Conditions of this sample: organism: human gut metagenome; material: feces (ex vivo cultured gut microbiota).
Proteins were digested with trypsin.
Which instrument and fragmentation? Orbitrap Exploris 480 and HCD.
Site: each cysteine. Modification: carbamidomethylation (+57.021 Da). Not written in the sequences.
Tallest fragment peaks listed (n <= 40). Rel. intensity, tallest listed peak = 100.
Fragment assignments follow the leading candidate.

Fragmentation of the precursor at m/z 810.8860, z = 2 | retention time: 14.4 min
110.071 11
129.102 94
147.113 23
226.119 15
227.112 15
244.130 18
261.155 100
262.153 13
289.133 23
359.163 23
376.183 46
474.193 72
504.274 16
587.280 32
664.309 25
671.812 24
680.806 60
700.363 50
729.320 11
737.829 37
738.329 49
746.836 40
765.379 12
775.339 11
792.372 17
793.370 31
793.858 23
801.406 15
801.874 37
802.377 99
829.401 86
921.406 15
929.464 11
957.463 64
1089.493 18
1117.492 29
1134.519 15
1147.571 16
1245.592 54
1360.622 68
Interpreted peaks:
- 147.11: y1
- 261.16: y2
- 376.18: y3
- 504.27: y4
- 664.31: y5
- 792.37: y6
- 921.41: y7
- 1147.57: y9
- 359.16: b3
- 474.19: b4
- 587.28: b5
- 700.36: b6
- 829.40: b7
- 957.46: b8
- 1117.49: b9
- 1245.59: b10
- 1360.62: b11
- 680.81: b11 2+
- 737.83: b12 2+
- 129.10: y1-H2O
- 244.13: y2-NH3
- 775.34: y6-NH3
- 227.11: b2-NH3
- 671.81: b11-H2O 2+
- 729.32: b12-NH3 2+
- 801.41: a7
- 929.46: a8
- 1089.49: a9
- 801.87: parent-H2O 2+
- 802.38: parent-NH3 2+
- 289.13: int(CK)
- 738.33: b12 2+ iso1
Hits:
- SRDDLLEQCKDNK, firm, 99%
Modified residues: only the fixed ones | Bonds covered: 10 of 12 | Measured neutral mass: 1619.757 Da